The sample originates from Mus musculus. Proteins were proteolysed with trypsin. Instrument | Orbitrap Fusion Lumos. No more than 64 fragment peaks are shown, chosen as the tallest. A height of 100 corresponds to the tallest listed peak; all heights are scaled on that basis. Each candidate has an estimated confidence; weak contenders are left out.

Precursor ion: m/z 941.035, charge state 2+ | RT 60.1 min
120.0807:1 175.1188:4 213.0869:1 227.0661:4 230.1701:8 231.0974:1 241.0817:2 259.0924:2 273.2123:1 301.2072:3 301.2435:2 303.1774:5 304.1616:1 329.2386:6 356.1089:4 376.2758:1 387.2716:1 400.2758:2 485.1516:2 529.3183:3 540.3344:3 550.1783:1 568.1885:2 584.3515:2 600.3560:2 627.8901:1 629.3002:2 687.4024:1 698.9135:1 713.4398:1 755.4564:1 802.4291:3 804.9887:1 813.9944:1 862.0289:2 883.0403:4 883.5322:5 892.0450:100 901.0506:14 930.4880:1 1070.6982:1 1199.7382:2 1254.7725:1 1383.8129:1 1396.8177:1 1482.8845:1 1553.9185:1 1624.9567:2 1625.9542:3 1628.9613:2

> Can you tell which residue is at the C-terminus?
R = arginine.

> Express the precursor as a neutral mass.
Using (m/z − 1.00728) × 2, the mass is 1880.055 Da.

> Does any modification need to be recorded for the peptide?
Yes, the peptide bears a TMT 6/10/11-plex tag on the N-terminus, a TMT 6/10/11-plex tag on K6 and phosphorylation on S10.

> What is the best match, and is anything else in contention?
(+229.16)-AVEALK(+229.16)EAGS(+79.97)IVR
Confidence: confident
Other possibilities: none

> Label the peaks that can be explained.
mz,ion
892.0450,precursor-H3PO4++
230.1701,tag ion
175.1188,y(1)
301.2072,b(1)
529.3183,b(3)
584.3515,y(6)-H3PO4
400.2758,b(2)
1199.7382,b(7)
600.3560,b(4)
1383.8129,y(11)-H3PO4
273.2123,a(1)
627.8901,y(10)-H3PO4++
1254.7725,y(10)-H3PO4
804.9887,b(12)-H3PO4++
755.4564,b(11)-H3PO4++
387.2716,y(3)
698.9135,b(10)-H3PO4++
1482.8845,y(12)-H3PO4
713.4398,b(5)
1396.8177,b(10)-H3PO4
1070.6982,b(6)
Another precursor seems to contribute: (+229.16)-VPNFDQSDSDGDGVGDAC(+45.99)DNC(+45.99)PQK(+229.16)DNPDQR, 4+, precursor 940.40. Ions: y(2) 303.1774, b(3) 540.3344, y(5) 629.3002, b(4) 687.4024, b(5) 802.4291, b(6) 930.4880